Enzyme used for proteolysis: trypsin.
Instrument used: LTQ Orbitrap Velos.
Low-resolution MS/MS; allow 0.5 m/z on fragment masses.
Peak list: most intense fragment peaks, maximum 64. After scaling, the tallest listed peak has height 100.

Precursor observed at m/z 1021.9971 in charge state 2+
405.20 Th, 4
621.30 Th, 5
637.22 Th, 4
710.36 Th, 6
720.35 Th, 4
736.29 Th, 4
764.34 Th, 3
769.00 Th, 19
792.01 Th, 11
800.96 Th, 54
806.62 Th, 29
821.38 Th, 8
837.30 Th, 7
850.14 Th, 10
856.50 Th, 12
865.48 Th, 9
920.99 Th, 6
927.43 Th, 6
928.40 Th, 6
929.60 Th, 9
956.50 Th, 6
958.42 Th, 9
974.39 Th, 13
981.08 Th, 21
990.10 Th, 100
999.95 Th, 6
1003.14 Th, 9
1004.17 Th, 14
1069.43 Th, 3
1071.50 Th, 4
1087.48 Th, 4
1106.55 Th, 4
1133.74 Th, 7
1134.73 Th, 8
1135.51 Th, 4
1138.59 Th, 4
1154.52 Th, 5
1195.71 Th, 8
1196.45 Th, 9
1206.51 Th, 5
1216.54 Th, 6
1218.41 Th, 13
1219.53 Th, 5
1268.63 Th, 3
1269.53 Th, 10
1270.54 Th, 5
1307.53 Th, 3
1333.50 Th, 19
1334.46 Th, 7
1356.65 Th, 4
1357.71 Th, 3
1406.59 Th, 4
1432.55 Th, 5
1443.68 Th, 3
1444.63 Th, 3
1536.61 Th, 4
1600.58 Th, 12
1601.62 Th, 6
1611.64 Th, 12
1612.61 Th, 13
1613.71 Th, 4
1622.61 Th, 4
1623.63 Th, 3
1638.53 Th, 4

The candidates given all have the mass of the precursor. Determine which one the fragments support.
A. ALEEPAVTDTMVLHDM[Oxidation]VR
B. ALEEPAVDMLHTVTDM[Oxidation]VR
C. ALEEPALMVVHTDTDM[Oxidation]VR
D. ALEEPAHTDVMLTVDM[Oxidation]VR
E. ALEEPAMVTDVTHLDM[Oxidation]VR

Final answer: B, ALEEPAVDMLHTVTDM[Oxidation]VR.

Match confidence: high, 99%
Peaks accounted for: 637.22 y(5), 710.36 b(7), 736.29 y(6), 792.01 y(14)-H2O^2, 800.96 y(14)^2, 837.30 y(7), 856.50 y(15)-H2O^2, 865.48 y(15)^2, 928.40 a(9), 974.39 y(8), 1087.48 y(9), 1206.51 b(11), 1218.41 y(10), 1219.53 y(10) isotope, 1307.53 b(12), 1333.50 y(11), 1334.46 y(11) isotope, 1406.59 b(13), 1432.55 y(12), 1600.58 y(14), 1601.62 y(14) isotope, 1622.61 b(15), 1623.63 b(15) isotope